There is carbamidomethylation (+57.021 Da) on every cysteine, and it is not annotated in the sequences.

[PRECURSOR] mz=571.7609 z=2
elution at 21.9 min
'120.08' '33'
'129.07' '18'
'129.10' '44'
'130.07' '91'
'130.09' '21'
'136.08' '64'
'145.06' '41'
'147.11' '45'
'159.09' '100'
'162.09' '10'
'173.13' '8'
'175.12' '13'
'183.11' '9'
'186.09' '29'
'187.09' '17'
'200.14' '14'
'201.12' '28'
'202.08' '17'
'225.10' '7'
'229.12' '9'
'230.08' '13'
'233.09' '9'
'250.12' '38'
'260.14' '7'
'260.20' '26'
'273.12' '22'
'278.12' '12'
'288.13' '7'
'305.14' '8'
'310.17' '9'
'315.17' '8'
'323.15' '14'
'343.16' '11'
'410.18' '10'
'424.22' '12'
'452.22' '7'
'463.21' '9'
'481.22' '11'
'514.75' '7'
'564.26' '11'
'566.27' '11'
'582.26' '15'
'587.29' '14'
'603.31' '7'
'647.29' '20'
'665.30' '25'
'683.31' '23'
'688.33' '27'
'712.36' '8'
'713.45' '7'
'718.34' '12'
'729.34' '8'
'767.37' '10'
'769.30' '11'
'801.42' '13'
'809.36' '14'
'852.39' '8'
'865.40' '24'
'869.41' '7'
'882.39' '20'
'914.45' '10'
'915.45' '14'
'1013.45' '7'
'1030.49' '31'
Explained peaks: y1 = 147.11 | y2 = 260.20 | y5 = 603.31 | y6 = 718.34 | y7 = 865.40 | b2 = 278.12 | y1-H2O = 129.10 | y1-NH3 = 130.09 | a2 = 250.12 | int(DNI) = 343.16 | Imm-F = 120.08 | Imm-Y = 136.08
Best match: NYFDNDNIK - firm, 99%
Mods: none | Intensity explained: 28% | Precursor neutral mass: 1141.507 Da | Order taken from the database: N1-Y2, N5-N7

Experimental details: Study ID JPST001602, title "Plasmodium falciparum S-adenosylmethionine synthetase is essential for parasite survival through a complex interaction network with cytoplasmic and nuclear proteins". Sample details: organism: Plasmodium falciparum; strain: NF54; extract: streptavidin pull-down of biotinylated proteins; method: nanoLC-MS/MS Orbitrap Exploris 480 DDA positive mode. The proteins were cleaved with trypsin. Ion dissociation was performed by HCD.